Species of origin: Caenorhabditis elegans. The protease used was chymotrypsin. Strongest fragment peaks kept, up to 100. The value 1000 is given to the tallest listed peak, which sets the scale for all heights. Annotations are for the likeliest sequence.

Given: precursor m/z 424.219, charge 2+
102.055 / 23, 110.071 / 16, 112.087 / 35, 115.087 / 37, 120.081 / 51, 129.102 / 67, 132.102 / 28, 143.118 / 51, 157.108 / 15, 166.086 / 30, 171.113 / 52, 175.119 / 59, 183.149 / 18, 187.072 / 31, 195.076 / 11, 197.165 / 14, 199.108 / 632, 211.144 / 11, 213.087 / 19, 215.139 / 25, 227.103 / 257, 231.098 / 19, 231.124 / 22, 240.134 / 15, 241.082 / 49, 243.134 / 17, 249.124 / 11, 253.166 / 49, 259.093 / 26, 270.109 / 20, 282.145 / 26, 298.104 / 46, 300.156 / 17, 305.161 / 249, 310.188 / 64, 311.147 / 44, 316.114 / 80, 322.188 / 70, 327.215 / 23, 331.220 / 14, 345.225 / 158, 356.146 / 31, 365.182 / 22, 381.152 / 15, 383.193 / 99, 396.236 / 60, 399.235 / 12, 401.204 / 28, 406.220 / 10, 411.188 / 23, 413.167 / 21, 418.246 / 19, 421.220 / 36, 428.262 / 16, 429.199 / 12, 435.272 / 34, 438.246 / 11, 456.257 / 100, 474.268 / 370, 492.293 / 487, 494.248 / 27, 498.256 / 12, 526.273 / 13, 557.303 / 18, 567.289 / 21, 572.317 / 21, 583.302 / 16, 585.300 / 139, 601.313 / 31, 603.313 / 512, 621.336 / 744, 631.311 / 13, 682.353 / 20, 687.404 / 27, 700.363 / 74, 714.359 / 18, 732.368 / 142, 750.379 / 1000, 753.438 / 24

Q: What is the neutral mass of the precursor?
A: Mass (neutral) 846.423 Da, computed as (m/z − 1.00728) × 2.

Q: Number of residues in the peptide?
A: It has 7 residues.

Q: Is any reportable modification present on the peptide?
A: No.

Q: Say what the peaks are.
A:
ion	m/z
y1	166.086
y2	322.188
y3	435.272
y4	492.293
y5	621.336
y6	750.379
b2	227.103
b3	356.146
b4	413.167
b6	682.353
y2-NH3	305.161
y3-NH3	418.246
y6-H2O	732.368
a2	199.108
int(GI-CO)	143.118
int(GI)	171.113
int(EG)	187.072
int(EE-CO)	231.098
int(EE-H2O)	241.082
int(EE)	259.093
int(EGI-H2O)	282.145
int(EEG-H2O)	298.104
int(EGI)	300.156
int(EEG)	316.114
int(GIR)	327.215
int(EEGI)	429.199
int(EGIR)	456.257
imm E	102.055
imm R-NH3	112.087
imm F	120.081

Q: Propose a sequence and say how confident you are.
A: PEEGIRF (90%) or EPTTRPF (5%)
Another sequence also explains some of the peaks.

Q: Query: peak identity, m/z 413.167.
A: m/z 413.167 is assigned as b4, that is, the first 4 residues (PEEG), charge 1+.